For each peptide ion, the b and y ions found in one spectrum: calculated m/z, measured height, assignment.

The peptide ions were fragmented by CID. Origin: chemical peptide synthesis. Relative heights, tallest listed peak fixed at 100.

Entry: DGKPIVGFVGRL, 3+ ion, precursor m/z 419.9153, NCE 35
345.22 (100) y3
444.29 (65) y4
457.26 (54) b9²⁺
407.73 (47) b8²⁺
324.70 (33) y6²⁺
610.36 (30) b6
296.18 (27) y5²⁺
648.38 (24) y6
814.45 (22) b8
667.38 (21) b7
334.19 (20) b7²⁺
305.68 (17) b6²⁺
511.29 (16) b5
398.20 (13) b4
591.36 (13) y5
222.65 (12) y4²⁺
374.23 (9) y7²⁺
563.82 (9) b11²⁺
571.86 (5) y11²⁺
485.77 (3) b10²⁺
301.15 (2) b3
132.10 (1) y1
288.20 (1) y2
543.35 (1) y10²⁺

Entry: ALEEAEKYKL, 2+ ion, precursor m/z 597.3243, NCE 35
531.78 (100) b9²⁺
934.45 (45) b8
551.36 (27) y4
505.26 (26) y8²⁺
751.43 (19) y6
880.48 (18) y7
185.13 (17) b2
514.25 (17) b5
561.81 (14) y9²⁺
1009.52 (13) y8
260.20 (12) y2
680.40 (12) y5
643.29 (11) b6
423.26 (9) y3
467.73 (7) b8²⁺
771.39 (6) b7
314.17 (5) b3
443.21 (5) b4
1062.55 (5) b9
440.74 (4) y7²⁺

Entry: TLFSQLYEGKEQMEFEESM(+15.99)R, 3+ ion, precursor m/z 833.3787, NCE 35
1142.50 (100) y18²⁺
814.34 (78) y6
904.88 (65) y14²⁺
667.27 (49) y5
712.86 (47) b12²⁺
1068.96 (44) y17²⁺
538.23 (43) y4
758.82 (41) y12²⁺
778.38 (35) b13²⁺
916.43 (35) b15²⁺
943.38 (35) y7
961.42 (27) y15²⁺
1045.47 (25) b17²⁺
982.49 (21) b8
1074.42 (21) y8
409.19 (19) y3
690.38 (19) b6
842.90 (19) b14²⁺
823.35 (16) y13²⁺
1025.45 (12) y16²⁺
648.83 (11) b11²⁺
730.31 (11) y11²⁺
980.95 (11) b16²⁺
666.27 (8) y10²⁺
853.45 (8) b7
407.67 (7) y6²⁺
1296.65 (7) b11
1167.60 (6) b10
577.30 (5) b5
1039.51 (5) b9
1424.71 (5) b12
322.15 (4) y2
362.21 (4) b3
449.24 (4) b4
537.72 (4) y8²⁺
601.74 (4) y9²⁺
472.19 (3) y7²⁺
1202.48 (3) y9
1555.75 (3) b13
584.31 (2) b10²⁺
1684.79 (1) b14

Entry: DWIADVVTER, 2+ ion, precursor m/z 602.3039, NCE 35
789.41 (100) y7
902.49 (64) y8
302.11 (51) b2
718.37 (35) y6
415.20 (33) b3
405.21 (27) y3
504.28 (24) y4
799.40 (20) b7
700.33 (19) b6
486.23 (18) b4
900.45 (6) b8
304.16 (5) y2
451.75 (4) y8²⁺
544.79 (3) y9²⁺
175.12 (2) y1
1029.49 (2) b9

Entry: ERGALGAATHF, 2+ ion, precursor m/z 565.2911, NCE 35
827.44 (100) b9
482.75 (91) b10²⁺
500.77 (86) y10²⁺
303.15 (40) y2
726.39 (39) b8
527.29 (21) b5
475.23 (18) y4
655.35 (17) b7
404.19 (16) y3
603.29 (11) y6
414.21 (9) b4
844.43 (9) y9
286.15 (6) b2
584.32 (5) b6
716.37 (5) y7
358.69 (4) y7²⁺
363.70 (4) b8²⁺
546.27 (4) y5
787.41 (4) y8
964.50 (3) b10
328.18 (2) b7²⁺
343.17 (2) b3
394.21 (2) y8²⁺
1000.53 (2) y10

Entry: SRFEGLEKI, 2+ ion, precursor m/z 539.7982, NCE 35
819.40 (100) b7
690.36 (38) b6
947.49 (15) b8
520.25 (14) b4
260.20 (13) y2
474.25 (9) b8²⁺
559.34 (6) y5
389.24 (4) y3
577.27 (3) b5
835.46 (3) y7
244.14 (2) b2
496.28 (2) y8²⁺
502.32 (2) y4
391.21 (1) b3
410.20 (1) b7²⁺

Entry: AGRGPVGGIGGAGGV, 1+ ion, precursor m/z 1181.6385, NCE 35
897.48 (100) y12
1064.56 (75) b14
1053.58 (58) y13
840.46 (42) y11
644.34 (33) y9
879.48 (33) b11
822.46 (25) b10
950.52 (25) b12
1007.54 (25) b13
587.31 (17) y8
595.33 (17) b7
765.44 (17) b9
417.21 (8) y6
538.31 (8) b6
652.35 (8) b8
1110.60 (8) y14

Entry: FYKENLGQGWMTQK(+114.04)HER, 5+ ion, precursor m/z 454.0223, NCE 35
522.26 (100) y7²⁺
643.81 (17) y9²⁺
348.51 (16) y7³⁺
426.72 (14) b7²⁺
566.94 (13) y13³⁺
490.75 (12) b8²⁺
398.21 (11) b6²⁺
441.22 (11) y3
615.30 (11) y8²⁺
519.26 (10) b9²⁺
410.53 (8) y8³⁺
439.23 (8) b3
406.21 (7) y5²⁺
429.54 (7) y9³⁺
568.28 (7) b4
612.30 (7) b10²⁺
683.36 (7) y4
311.14 (6) b2
342.18 (5) y4²⁺
304.83 (4) y6³⁺
472.23 (4) y10³⁺
682.32 (4) b5
175.12 (3) y1
284.64 (3) b4²⁺
304.16 (3) y2
609.29 (2) b14³⁺
654.98 (2) b15³⁺
707.84 (2) y10²⁺
728.34 (2) b12²⁺
736.35 (2) y11²⁺
795.40 (2) b6
271.14 (1) y5³⁺
609.96 (1) y14³⁺
652.66 (1) y15³⁺

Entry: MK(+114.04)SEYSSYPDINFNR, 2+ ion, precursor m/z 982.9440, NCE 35
875.44 (100) y7
1090.45 (53) b8
1212.56 (30) y10
1591.70 (24) y13
663.36 (22) y5
1038.50 (22) y8
1125.53 (22) y9
550.27 (20) y4
1375.63 (17) y11
1415.61 (15) b11
753.32 (12) b5
927.39 (11) b7
840.36 (10) b6
1302.53 (7) b10
374.19 (6) b2
1504.67 (6) y12
436.23 (4) y3
778.38 (4) y6
917.42 (4) y14²⁺
461.22 (3) b3
590.26 (3) b4
1529.66 (3) b12
1187.50 (2) b9
1676.73 (2) b13
1790.77 (2) b14

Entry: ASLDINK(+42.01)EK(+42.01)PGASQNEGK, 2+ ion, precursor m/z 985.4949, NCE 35
887.42 (100) y9
1083.57 (33) b9
1057.53 (18) y10
662.31 (11) y6
1186.57 (10) y11
1308.68 (7) b12
1470.72 (7) y13
913.46 (5) b8
1356.68 (5) y12
784.42 (4) b7
792.40 (4) y14²⁺
849.92 (3) y15²⁺
447.22 (2) y4
500.27 (2) b5
575.28 (2) y5
735.86 (2) y13²⁺
790.37 (2) y8
1523.77 (2) b14
614.31 (1) b6
733.35 (1) y7
906.46 (1) y16²⁺
1395.71 (1) b13
1766.86 (1) b16